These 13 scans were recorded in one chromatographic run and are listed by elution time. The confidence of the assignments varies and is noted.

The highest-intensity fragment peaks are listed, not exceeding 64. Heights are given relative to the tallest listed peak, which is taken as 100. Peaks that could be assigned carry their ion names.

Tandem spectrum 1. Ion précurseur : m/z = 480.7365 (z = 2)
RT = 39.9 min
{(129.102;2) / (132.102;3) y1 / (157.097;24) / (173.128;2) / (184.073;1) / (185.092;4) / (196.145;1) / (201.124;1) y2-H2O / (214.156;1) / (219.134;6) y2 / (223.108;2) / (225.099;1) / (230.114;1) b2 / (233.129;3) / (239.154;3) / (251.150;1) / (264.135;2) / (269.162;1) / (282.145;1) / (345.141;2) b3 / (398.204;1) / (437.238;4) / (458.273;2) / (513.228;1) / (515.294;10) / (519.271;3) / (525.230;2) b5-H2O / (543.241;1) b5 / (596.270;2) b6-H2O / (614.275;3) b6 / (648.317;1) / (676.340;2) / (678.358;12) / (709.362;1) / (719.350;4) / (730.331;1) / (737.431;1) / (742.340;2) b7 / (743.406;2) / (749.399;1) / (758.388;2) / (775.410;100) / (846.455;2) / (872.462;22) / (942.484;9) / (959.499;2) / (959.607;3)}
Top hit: TQDPTAQSL (confidence 90%)
Protein's organism: Homo sapiens

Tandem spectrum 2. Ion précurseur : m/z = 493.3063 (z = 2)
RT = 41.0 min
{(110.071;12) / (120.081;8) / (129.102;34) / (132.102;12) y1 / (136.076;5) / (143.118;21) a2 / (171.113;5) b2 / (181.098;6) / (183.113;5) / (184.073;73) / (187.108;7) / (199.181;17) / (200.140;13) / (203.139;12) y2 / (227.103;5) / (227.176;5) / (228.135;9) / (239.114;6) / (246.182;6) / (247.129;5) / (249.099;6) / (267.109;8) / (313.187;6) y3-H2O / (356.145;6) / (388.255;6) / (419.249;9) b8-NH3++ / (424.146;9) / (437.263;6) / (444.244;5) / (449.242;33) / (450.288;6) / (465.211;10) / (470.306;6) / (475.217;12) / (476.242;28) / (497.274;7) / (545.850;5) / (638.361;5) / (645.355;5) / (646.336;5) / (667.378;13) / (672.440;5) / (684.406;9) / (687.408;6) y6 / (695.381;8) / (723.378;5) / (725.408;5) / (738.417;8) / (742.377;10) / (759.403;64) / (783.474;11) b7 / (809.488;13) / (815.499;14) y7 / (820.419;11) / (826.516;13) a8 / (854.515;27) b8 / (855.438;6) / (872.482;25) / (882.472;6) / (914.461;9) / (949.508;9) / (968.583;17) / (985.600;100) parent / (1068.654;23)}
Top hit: GLKKEVQAL (confidence 80%); or GLQSLGKVAI (confidence 10%)

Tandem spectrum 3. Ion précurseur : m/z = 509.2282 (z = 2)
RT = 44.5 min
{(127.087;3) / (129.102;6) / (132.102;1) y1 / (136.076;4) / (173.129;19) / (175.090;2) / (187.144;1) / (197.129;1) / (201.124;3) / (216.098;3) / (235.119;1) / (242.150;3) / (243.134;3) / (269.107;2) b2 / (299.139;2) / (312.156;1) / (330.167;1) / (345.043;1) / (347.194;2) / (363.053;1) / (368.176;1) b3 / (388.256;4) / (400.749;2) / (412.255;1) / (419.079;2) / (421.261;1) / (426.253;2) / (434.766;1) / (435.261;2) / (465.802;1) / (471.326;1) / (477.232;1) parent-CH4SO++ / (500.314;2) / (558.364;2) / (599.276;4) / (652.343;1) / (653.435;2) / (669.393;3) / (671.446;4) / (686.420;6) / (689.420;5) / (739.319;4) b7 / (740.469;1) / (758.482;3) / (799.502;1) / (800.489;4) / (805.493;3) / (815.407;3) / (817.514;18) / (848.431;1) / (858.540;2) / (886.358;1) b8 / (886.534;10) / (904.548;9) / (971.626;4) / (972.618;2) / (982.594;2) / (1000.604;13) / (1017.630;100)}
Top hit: MHVNAGEM[Oxidation]L (confidence 90%)
Protein's organism: Homo sapiens

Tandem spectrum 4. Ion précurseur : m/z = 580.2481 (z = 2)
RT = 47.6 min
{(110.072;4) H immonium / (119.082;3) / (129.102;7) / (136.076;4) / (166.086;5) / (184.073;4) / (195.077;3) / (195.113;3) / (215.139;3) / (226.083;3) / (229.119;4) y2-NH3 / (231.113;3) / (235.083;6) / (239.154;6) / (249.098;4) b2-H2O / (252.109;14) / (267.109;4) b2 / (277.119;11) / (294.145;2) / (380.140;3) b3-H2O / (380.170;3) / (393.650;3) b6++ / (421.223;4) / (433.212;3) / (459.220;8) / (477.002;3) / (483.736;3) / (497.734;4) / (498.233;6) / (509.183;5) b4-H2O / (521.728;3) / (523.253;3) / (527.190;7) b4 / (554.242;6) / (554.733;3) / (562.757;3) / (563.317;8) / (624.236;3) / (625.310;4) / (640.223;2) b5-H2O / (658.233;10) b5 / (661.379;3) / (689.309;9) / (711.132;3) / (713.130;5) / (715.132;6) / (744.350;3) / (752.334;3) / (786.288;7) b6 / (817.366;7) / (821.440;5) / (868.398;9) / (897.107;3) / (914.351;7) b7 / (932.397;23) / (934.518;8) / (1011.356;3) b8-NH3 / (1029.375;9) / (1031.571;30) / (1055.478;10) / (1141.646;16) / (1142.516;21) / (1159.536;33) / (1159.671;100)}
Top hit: EHMEMQQNL (confidence 55%); or EHMEMQQNI (confidence 35%)

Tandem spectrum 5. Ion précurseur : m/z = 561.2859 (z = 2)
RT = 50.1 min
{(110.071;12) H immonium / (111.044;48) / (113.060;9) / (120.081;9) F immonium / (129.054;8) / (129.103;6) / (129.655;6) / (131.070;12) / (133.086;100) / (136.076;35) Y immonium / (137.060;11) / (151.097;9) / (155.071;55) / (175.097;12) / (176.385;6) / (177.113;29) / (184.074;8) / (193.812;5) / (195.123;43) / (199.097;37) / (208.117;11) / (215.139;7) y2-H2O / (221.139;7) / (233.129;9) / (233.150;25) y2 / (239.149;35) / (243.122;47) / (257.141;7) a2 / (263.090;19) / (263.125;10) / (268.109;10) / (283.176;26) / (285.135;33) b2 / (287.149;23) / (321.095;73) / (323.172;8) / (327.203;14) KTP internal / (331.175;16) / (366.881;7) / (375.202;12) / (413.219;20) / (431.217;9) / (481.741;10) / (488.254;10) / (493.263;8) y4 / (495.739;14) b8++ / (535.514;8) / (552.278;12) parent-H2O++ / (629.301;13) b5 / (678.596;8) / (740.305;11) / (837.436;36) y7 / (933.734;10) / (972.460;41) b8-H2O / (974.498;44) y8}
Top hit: FHDKTPYTI (confidence 99%)
Protein's organism: Homo sapiens

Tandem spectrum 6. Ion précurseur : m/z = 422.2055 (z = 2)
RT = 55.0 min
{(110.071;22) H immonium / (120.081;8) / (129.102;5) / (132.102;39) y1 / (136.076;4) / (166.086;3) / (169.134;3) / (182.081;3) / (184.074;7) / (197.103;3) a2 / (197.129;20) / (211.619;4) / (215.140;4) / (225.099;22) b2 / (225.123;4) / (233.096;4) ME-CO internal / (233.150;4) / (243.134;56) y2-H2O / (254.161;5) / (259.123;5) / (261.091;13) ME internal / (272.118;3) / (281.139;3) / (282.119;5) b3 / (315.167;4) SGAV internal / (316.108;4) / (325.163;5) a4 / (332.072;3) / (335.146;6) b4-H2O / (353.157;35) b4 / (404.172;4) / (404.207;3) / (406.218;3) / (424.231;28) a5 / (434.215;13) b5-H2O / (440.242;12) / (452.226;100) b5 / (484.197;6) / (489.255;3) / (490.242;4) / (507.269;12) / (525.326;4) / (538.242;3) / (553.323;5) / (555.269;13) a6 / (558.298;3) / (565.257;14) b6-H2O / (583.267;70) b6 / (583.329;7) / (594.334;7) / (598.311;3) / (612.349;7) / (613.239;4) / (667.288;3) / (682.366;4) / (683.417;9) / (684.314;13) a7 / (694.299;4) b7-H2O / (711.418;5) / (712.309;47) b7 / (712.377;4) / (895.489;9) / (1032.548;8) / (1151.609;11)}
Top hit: HSGAVMEL (confidence 99%)
Protein's organism: Homo sapiens
Probable second peptide in the scan: RPWLEGRHTL, charge 3, m/z 422.24; its peaks: y2 233.150, b2 254.161, b3 440.242, b4 553.323, y5 583.329, b5 682.366, y6 712.377, b7 895.489, b8 1032.548

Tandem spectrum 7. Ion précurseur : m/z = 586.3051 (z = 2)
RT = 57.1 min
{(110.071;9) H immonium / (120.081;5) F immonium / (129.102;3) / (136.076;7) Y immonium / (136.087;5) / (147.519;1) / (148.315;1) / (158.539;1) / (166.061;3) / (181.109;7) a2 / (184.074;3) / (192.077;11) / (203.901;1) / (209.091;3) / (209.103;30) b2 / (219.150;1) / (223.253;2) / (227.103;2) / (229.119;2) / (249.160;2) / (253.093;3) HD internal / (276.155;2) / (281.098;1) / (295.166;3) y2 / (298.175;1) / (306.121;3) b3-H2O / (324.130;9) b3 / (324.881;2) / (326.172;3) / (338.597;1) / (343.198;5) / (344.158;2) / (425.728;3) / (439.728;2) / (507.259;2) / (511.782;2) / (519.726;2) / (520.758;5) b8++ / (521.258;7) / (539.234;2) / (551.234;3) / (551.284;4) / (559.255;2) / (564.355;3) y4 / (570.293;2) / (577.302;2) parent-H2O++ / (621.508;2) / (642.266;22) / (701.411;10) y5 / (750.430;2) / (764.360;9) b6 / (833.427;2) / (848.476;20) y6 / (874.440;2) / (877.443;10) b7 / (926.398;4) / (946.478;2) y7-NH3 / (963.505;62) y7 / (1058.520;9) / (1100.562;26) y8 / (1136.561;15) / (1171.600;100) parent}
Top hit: AHDFHRIYI (confidence 99%)
Protein's organism: Homo sapiens

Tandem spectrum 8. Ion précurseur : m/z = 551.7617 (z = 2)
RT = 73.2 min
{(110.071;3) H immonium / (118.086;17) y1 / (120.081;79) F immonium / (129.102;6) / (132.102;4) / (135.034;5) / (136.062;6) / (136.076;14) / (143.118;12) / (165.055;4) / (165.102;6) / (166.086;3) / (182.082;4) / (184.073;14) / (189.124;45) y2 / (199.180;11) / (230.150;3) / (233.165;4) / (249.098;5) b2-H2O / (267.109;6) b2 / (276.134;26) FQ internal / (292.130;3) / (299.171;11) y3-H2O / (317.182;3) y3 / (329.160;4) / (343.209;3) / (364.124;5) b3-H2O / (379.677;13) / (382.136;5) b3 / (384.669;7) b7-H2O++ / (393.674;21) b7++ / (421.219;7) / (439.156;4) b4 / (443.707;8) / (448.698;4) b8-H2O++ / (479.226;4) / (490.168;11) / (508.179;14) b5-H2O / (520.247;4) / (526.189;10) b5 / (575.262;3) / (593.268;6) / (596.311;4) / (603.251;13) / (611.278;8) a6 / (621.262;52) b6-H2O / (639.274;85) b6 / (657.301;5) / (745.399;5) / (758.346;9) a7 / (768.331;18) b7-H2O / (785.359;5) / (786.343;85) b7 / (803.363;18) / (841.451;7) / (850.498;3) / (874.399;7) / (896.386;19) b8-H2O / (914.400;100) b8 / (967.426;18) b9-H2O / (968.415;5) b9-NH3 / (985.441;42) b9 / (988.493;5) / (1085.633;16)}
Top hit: EHDGSLFQAV (confidence 99%)
Protein's organism: Homo sapiens

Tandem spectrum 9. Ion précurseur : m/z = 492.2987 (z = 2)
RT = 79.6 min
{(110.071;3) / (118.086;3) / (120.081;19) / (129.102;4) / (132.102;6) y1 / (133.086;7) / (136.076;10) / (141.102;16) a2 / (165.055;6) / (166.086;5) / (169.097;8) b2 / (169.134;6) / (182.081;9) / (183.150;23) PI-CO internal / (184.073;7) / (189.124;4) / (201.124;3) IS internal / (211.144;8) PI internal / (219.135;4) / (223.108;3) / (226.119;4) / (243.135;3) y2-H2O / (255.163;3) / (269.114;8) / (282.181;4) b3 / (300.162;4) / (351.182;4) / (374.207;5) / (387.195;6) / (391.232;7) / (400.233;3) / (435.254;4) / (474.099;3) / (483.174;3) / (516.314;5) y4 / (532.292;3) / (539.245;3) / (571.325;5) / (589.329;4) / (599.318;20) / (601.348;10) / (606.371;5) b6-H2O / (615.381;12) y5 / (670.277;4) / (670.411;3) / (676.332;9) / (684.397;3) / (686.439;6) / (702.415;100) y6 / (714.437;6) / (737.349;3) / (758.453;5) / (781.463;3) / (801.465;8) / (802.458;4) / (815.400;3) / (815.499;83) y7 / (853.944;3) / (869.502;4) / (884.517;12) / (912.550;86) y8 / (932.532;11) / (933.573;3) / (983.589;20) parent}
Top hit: APISVRVEL (confidence 99%)
Protein's organism: Homo sapiens

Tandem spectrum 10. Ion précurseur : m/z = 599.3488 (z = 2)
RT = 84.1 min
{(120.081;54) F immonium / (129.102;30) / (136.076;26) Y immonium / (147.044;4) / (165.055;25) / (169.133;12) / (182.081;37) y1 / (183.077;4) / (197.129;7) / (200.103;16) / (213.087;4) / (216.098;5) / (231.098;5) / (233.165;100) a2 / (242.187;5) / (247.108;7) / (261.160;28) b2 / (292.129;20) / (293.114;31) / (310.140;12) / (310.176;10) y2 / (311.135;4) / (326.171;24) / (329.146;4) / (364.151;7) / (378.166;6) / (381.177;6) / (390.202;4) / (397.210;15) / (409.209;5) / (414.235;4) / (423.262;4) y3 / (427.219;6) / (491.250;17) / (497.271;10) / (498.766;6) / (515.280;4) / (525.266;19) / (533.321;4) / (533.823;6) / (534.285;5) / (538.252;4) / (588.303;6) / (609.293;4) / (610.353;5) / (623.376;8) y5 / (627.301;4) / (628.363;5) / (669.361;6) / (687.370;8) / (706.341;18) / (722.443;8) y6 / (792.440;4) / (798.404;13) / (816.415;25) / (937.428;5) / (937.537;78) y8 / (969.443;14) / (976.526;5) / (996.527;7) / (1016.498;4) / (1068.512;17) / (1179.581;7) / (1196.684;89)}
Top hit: FISQVTVLKY (confidence 99%)
Protein's organism: Homo sapiens
Probable second peptide in the scan: LFETPVEAQY, charge 2, m/z 598.80; its peaks: y2 310.140, y3 381.177, b3 390.202, b4 491.250, b5 588.303, y5 609.293, b6 687.370, y6 706.341, b7 816.415

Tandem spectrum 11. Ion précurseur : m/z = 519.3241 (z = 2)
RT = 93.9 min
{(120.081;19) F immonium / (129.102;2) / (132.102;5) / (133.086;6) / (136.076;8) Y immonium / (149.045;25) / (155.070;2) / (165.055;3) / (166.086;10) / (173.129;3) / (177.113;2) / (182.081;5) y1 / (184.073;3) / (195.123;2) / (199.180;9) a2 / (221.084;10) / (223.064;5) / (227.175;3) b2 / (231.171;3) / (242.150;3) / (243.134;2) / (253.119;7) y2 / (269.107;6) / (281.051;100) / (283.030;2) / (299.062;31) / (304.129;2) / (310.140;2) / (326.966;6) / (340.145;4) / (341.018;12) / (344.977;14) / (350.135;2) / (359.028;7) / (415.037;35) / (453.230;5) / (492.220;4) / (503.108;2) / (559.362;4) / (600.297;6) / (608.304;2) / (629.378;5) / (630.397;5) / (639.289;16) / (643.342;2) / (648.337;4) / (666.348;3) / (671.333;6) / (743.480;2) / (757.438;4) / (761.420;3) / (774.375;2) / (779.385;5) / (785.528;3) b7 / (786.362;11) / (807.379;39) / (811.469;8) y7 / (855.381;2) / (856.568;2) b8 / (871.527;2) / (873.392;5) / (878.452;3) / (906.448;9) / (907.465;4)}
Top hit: IIAKVFLAY (confidence 85%)
Protein's organism: Homo sapiens
Probable second peptide in the scan: MHALFADSF, charge 2, m/z 519.74; its peaks: y1 166.086, b2 269.107, b3 340.145, b4 453.230, b5 600.297, b6 671.333, b7 786.362, b8 873.392

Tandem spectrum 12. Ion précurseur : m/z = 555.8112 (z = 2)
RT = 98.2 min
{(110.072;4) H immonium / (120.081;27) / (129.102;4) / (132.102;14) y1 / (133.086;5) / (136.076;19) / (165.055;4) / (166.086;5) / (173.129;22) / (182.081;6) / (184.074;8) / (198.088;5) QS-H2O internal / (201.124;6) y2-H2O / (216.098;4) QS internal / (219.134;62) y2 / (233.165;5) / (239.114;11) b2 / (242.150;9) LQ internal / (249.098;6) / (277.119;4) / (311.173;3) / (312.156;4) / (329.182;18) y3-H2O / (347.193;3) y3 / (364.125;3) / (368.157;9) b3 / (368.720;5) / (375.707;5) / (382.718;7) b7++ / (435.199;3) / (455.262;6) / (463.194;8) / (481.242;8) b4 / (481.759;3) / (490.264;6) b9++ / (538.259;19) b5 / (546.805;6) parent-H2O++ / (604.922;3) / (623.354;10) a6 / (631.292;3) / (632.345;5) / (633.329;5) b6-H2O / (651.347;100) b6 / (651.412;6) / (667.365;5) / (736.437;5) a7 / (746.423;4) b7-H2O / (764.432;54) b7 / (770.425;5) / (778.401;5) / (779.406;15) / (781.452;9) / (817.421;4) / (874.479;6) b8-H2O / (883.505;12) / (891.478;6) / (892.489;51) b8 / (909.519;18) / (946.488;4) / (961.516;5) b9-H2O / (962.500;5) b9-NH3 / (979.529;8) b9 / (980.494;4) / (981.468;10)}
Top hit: THELGILQSL (confidence 99%)
Protein's organism: Homo sapiens

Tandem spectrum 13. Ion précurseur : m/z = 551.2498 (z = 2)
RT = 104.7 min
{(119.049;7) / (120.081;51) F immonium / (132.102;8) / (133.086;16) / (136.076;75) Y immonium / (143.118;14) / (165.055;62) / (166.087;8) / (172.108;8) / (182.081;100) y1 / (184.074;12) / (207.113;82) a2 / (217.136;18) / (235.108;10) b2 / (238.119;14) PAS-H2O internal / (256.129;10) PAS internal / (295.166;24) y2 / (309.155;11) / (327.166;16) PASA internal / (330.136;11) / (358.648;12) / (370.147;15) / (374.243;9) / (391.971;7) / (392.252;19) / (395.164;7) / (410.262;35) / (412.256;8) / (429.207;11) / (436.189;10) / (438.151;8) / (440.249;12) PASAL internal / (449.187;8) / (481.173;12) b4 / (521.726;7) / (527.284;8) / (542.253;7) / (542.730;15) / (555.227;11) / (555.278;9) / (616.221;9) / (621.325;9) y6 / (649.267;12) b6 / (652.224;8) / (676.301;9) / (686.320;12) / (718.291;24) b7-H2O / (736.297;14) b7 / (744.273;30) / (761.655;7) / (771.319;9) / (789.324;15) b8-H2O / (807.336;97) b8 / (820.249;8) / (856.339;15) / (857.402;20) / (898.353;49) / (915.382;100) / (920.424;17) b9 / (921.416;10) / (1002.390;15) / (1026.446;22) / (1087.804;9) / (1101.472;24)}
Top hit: SFMDPASALY (confidence 99%)
Protein's organism: Homo sapiens

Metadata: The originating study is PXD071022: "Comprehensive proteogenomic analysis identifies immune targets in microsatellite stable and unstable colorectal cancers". Species: Homo sapiens. The sample: material: primary tumor tissue (colon); clinical group: colorectal adenocarcinoma; extract: HLA class I peptides (W6/32 immunoprecipitation). Which protease was used? None; the peptides were measured undigested. The mass spectrometer used for acquisition was Orbitrap Ascend.